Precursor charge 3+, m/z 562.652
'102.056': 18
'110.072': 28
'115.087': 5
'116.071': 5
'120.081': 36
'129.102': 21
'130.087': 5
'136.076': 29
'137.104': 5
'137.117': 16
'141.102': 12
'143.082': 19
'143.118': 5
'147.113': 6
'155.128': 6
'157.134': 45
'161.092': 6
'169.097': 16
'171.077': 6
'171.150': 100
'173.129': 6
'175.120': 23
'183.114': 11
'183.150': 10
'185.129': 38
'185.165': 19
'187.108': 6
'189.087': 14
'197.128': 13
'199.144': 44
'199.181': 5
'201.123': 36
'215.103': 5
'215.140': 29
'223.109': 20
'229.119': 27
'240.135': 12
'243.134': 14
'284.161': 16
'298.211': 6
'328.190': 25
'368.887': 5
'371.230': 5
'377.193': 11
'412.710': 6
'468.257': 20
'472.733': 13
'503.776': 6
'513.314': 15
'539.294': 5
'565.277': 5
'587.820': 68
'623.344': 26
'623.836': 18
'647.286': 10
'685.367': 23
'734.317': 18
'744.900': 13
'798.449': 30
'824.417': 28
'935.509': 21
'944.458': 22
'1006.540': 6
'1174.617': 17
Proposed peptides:
1. VVEIAPAAHLD[Carbamidomethyl]PQLR: high
Theoretical neutral mass: 1684.9261 Da
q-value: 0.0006
Source protein: Pyruvate carboxylase, mitochondrial (PC, P11498)
Neutral mass: 1684.934 Da
Peaks accounted for:
102.06: immonium E
110.07: immonium H
171.15: a2
175.12: y1
199.14: b2
240.14: internal APA
328.19: b3
377.19: internal PAAH
468.26: y7++
503.78: y8++
513.31: y4
539.29: y9++
587.82: y10++
623.34: y11++
685.37: y5
798.45: y6
935.51: y7
1006.54: y8

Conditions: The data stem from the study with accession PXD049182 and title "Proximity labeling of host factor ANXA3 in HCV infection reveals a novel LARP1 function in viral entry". Sample conditions: organism: Homo sapiens; hepatitis C virus; strain: Huh7.5; material: cell lysate streptavidin pull-down; extract: biotinylated proteins, streptavidin enrichment, in-gel trypsin digest. Enzyme: trypsin. MS2 spectra: HCD, acquired on Q Exactive.